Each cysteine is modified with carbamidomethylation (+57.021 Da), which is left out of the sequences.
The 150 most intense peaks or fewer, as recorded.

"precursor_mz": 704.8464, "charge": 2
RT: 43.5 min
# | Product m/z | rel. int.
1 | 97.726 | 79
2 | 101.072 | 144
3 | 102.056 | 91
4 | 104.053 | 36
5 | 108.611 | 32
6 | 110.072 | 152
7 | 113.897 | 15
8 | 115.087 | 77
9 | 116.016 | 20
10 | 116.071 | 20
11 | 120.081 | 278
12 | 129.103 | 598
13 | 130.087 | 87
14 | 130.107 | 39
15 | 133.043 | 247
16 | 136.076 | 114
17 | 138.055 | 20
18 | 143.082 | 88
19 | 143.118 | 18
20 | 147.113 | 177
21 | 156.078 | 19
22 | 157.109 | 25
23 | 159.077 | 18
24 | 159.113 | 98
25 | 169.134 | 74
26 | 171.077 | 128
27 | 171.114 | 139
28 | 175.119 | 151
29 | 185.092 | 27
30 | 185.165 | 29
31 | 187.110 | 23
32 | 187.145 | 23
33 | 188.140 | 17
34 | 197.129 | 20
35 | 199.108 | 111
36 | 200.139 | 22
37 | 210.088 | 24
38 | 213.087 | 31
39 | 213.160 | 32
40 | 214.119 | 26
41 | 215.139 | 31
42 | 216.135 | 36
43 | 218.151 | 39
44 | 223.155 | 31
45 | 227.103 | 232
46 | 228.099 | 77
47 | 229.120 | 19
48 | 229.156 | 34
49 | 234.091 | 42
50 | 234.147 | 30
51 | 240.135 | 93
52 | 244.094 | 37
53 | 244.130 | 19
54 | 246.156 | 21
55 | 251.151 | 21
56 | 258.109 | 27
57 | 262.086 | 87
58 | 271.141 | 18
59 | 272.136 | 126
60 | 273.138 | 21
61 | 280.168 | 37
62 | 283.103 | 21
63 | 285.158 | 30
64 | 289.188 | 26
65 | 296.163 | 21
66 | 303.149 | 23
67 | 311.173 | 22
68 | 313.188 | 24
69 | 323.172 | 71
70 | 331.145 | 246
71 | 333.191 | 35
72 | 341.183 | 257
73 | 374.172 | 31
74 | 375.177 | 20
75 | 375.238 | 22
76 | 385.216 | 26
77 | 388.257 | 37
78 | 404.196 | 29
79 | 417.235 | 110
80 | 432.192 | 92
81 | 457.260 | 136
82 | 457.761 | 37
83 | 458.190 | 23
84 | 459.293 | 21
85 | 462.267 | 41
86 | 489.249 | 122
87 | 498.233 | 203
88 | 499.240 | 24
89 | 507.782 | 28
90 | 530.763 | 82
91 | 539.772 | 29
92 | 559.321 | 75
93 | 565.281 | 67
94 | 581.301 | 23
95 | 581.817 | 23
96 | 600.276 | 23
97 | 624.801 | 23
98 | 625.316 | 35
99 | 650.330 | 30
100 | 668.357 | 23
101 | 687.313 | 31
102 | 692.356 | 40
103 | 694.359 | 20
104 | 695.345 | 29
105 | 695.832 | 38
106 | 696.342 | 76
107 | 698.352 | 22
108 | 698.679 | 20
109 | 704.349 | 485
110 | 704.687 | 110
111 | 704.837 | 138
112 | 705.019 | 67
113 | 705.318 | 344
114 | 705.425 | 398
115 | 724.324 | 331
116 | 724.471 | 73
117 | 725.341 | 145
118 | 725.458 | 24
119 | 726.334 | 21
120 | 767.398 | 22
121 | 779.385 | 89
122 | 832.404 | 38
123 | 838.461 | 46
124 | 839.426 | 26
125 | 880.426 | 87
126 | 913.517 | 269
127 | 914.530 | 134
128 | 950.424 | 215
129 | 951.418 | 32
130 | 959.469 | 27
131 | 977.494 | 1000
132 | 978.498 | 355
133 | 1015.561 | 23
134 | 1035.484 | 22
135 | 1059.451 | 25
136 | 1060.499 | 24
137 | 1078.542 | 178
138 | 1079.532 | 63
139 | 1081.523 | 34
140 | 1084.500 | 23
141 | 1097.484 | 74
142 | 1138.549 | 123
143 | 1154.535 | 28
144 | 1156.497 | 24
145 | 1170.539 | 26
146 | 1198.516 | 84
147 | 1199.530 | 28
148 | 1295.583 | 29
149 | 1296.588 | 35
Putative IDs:
- LGCTPTSTESSIR (99%)
Calculated monoisotopic mass: 1407.6664 Da
Explained intensity: 28%
Cleavages seen: 10 of 12
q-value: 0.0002
Source protein: Protein kinase C (NEMVEDRAFT_v1g245970, A7SL27)
Position in protein: 625-637
Protein's organism: Nematostella vectensis
Observed mass: 1407.678 Da
Order not shown by the fragments: T8-E9, S11-I12
Fragment matches: 977.49 (y(9)), 978.50 (y(9) M+1), 133.04 (imm. C(cam)), 331.15 (b(3)), 1078.54 (y(10)), 175.12 (y(1)), 171.11 (b(2)), 704.84 (parent²⁺), 489.25 (y(9)²⁺), 432.19 (b(4)), 102.06 (imm. E), 779.39 (y(7)), 880.43 (y(8)), 530.76 (y(10)-H2O²⁺), 462.27 (y(4)), 692.36 (y(6)), 695.83 (parent-H2O²⁺), 1296.59 (y(12) M+1), 404.20 (a(4)), 539.77 (y(10)²⁺), 1295.58 (y(12)), 959.47 (y(9)-H2O), 157.11 (y(1)-H2O), 303.15 (a(3)), 375.24 (y(3)), 143.12 (a(2))

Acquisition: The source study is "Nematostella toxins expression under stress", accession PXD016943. The sample analysed here came from Nematostella vectensis. Proteins were proteolysed with trypsin. The mass spectrometer used was Q Exactive, with HCD as the fragmentation method.